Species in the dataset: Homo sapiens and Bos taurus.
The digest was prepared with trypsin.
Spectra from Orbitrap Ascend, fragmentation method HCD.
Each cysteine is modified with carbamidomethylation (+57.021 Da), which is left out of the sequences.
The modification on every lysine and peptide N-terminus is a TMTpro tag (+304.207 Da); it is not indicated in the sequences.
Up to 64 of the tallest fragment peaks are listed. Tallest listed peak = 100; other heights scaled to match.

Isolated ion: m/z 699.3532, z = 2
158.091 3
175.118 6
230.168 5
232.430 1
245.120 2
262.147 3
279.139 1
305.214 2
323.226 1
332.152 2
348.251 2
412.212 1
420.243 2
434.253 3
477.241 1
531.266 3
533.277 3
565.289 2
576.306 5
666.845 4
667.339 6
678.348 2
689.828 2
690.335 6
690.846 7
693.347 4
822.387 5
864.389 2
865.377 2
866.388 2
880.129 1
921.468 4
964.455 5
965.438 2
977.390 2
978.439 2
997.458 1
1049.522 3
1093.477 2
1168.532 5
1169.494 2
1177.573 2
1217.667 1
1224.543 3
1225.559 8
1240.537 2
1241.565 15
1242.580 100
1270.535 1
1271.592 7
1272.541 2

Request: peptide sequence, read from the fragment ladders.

Converting the precursor at m/z 699.3532 (2+) to neutral mass gives 1396.692 Da.

y series | from C-terminus | start H2O + H+ (19.018):
y1 175.118: +156.100 = R
y2 262.147: +87.029 = S
y4 477.241: +215.094 = possibly N + T, or Q + S
y5 576.306: +99.065 = V
y? 964.455: +388.149 = a gap, not read here
The whole peptide (MH+) lies 433.24 above the last y ion, matching E with the terminal +304.21

Series: b; read from: N-terminus; start: a proton (1.007):
b1 434.253: +433.246 = E with the terminal +304.21
b2 565.289: +131.036 = M
b3 693.347: +128.058 = Q
b4 822.387: +129.040 = E
b5 921.468: +99.081 = V
b6 1049.522: +128.054 = Q
Subtracting water and the last b ion from MH+: 330.17 = a gap, not read here

b 1049.522 plus y 262.147 differs from the neutral mass plus two protons by 87.04 = S

The sequence assigned to this spectrum is EMQEVQSSR, and its computed mass is 1396.694 Da.

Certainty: highly likely
Peaks accounted for: prec-NH3++ 690.846, prec-H2O++ 690.335, y1+ 175.118, b4+ 822.387, y5+ 576.306, y8+ 964.455, b5+ 921.468, b3+ 693.347, b1+ 434.253, y2+ 262.147, b6+ 1049.522, y1-NH3+ 158.091, intact tag 305.214, b2+ 565.289, y2-NH3+ 245.120, y3-NH3+ 332.152, y4+ 477.241